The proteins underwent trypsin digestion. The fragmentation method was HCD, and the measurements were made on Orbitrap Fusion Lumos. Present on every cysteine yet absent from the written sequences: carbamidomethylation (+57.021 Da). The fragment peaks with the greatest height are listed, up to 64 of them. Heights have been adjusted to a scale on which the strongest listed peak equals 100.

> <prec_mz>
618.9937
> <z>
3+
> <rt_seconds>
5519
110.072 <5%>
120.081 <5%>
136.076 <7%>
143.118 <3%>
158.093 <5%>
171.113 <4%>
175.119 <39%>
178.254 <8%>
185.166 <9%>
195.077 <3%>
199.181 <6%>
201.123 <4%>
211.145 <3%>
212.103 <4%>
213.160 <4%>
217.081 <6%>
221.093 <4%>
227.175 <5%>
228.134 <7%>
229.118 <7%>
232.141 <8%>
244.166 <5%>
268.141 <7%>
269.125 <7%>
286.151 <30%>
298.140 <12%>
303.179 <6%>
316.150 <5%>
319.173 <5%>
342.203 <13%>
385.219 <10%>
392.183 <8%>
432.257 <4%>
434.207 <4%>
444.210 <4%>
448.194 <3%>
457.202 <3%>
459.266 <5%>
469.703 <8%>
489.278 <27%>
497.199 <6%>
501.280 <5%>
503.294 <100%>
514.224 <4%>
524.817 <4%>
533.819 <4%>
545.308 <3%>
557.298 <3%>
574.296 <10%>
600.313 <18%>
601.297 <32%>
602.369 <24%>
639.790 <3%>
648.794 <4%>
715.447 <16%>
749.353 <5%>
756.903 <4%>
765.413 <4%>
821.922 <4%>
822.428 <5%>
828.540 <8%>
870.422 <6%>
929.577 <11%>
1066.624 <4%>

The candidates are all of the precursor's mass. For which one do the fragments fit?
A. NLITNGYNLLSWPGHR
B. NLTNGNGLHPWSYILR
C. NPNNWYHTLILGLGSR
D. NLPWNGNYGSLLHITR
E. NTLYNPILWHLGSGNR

C fits best.

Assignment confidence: 0.99
Fragment annotation: [(175.12, "y1"), (319.17, "y3"), (432.26, "y4"), (489.28, "y5"), (602.37, "y6"), (715.45, "y7"), (828.54, "y8"), (929.58, "y9"), (533.82, "y10++"), (765.41, "y13++"), (822.43, "y14++"), (212.10, "b2"), (514.22, "b8++"), (158.09, "y1-NH3"), (524.82, "y10-H2O++"), (756.90, "y13-NH3++"), (195.08, "b2-NH3"), (228.13, "int. GLG"), (110.07, "Imm-H"), (136.08, "Imm-Y")]